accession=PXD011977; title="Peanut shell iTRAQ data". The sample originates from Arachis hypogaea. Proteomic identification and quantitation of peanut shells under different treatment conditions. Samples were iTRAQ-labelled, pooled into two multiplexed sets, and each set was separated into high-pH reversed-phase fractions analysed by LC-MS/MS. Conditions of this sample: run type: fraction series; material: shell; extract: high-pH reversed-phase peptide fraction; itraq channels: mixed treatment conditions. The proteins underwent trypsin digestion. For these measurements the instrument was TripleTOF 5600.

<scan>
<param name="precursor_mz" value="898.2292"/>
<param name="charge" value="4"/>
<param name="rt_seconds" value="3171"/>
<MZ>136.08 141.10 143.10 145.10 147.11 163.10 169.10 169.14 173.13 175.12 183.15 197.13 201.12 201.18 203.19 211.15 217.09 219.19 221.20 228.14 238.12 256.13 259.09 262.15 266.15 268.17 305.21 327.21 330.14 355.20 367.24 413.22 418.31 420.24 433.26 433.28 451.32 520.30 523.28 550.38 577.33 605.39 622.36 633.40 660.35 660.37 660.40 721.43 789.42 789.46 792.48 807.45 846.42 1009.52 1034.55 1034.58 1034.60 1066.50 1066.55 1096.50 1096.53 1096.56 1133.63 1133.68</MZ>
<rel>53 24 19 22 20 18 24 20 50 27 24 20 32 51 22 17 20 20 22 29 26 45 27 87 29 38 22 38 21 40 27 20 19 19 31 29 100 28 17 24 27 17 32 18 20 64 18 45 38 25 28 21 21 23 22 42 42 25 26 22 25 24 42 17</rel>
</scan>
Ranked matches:
1) [iTRAQ8plex]-QSLSSLNVPPAPITPDYGGPVVSYADGILDSR - 90%
Modified residues: an iTRAQ 8-plex tag on the N-terminus | Calculated mass: 3588.8618 Da | Error: +7.2 ppm | Matched intensity: 29% | Cleavages seen: 11 of 31 | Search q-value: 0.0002 | Protein: Dipeptidylpeptidase IV N-terminal domain-containing protein (Ahy_A01g004744, A0A445EX19) | Protein positions: 177-208 | Protein's organism: Arachis hypogaea | Measured neutral mass: 3588.888 Da | Order not shown by the fragments: L3-S5, L6-N7, P9-A11, P12-V22, S23-Y24, A25-D26, G27-D30
Peak annotations: 175.12 [y1+]; 262.15 [y2+]; 660.37 [y6+]; 846.42 [y8+]; 1096.53 [y10+]; 1096.56 [y21++]; 433.26 [b1+]; 520.30 [b2+]; 807.45 [b5+]; 1034.58 [b7+]; 1133.63 [b8+]; 605.39 [a3+]; 266.15 [int(PPA)]; 577.33 [int(PPAPIT)]; 136.08 [immonium Y]; 305.21 [intact tag]